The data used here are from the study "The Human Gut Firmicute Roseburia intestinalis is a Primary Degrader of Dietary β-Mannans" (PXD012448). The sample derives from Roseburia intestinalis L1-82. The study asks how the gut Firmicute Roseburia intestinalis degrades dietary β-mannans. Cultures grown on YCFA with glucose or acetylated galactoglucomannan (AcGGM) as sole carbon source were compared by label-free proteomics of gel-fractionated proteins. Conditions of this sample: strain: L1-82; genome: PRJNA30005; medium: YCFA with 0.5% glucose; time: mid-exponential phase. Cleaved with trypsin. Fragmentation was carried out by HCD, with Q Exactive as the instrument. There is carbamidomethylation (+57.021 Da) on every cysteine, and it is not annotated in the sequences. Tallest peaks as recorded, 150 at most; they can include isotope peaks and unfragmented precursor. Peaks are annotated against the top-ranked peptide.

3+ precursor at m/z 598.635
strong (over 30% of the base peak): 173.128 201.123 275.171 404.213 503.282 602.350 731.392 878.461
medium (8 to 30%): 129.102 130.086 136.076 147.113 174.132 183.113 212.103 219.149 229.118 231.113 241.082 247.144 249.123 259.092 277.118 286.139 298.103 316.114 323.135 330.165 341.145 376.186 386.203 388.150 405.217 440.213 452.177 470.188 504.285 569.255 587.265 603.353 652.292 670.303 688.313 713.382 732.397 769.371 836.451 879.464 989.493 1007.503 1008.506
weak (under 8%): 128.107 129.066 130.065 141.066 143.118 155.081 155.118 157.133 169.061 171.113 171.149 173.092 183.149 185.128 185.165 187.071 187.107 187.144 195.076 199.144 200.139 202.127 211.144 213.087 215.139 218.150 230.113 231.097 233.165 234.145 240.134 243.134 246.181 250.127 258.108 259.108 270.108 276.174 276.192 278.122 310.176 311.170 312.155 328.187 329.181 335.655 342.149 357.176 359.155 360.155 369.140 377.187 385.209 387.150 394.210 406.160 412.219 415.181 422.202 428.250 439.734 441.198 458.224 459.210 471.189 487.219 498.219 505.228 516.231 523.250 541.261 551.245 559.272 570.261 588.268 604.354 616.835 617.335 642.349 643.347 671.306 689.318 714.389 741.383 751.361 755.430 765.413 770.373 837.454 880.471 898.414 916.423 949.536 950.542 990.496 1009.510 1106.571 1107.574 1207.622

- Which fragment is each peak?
  147.113 → y1 +K
218.150 → y2 +A
275.171 → y3 +G
404.213 → y4 +E
503.282 → y5 +V
602.350 → y6 +V
731.392 → y7 +E
878.461 → y8 +F
439.734 → y8^2
1007.503 → y9 +E
1106.571 → y10 +V
1207.622 → y11 +T
201.123 → b2 +SL
330.165 → b3 +E
459.210 → b4 +E
516.231 → b5 +G
587.265 → b6 +A
688.313 → b7 +T
916.423 → b9 +VE
129.102 → y1-H2O
130.086 → y1-NH3
200.139 → y2-H2O
386.203 → y4-H2O
713.382 → y7-H2O
989.493 → y9-H2O
183.113 → b2-H2O
312.155 → b3-H2O
441.198 → b4-H2O
498.219 → b5-H2O
569.255 → b6-H2O
670.303 → b7-H2O
769.371 → b8-H2O
898.414 → b9-H2O
173.128 → a2
559.272 → a6
129.066 → int. GA
155.081 → int. AT-H2O
169.061 → int. EG-H2O
171.149 → int. VV-CO
173.092 → int. AT
187.071 → int. EG
199.144 → int. VV
212.103 → int. GAT-H2O
215.139 → int. LE-CO
229.118 → int. VE
230.113 → int. GAT
231.097 → int. EE-CO
241.082 → int. EE-H2O
243.134 → int. LE
249.123 → int. EF-CO
258.108 → int. EGA
259.092 → int. EE
259.108 → int. EF-H2O
277.118 → int. EF
286.139 → int. VEG
298.103 → int. EEG-H2O
310.176 → int. EVV-H2O
316.114 → int. EEG
328.187 → int. EVV
329.181 → int. GATV
357.176 → int. VEGA
359.155 → int. EGAT
376.186 → int. VEF
385.209 → int. VVEG
387.150 → int. EEGA
388.150 → int. EFE-H2O
406.160 → int. EFE
505.228 → int. VEFE
174.132 → a2 13C
202.127 → b2 13C
250.127 → int. EF-CO 13C
276.174 → y3 13C
278.122 → int. EF 13C
377.187 → int. VEF 13C
405.217 → y4 13C
504.285 → y5 13C
570.261 → b6-H2O 13C
588.268 → b6 13C
603.353 → y6 13C
604.354 → y6 13C2
671.306 → b7-H2O 13C
689.318 → b7 13C
714.389 → y7-H2O 13C
732.397 → y7 13C
770.373 → b8-H2O 13C
879.464 → y8 13C
880.471 → y8 13C2
990.496 → y9-H2O 13C
1008.506 → y9 13C
1009.510 → y9 13C2
1107.574 → y10 13C

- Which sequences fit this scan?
  SLEEGATVEFEVVEGAK
Estimated probability: 99%
Other candidates: none

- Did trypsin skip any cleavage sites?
  No.

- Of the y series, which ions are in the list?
  y1, y2, y3, y4, y5, y6, y7, y8, y9, y10 and y11.

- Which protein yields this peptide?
  Cold shock protein CspA (cspA_1, C7GDT1), residues 40 to 56.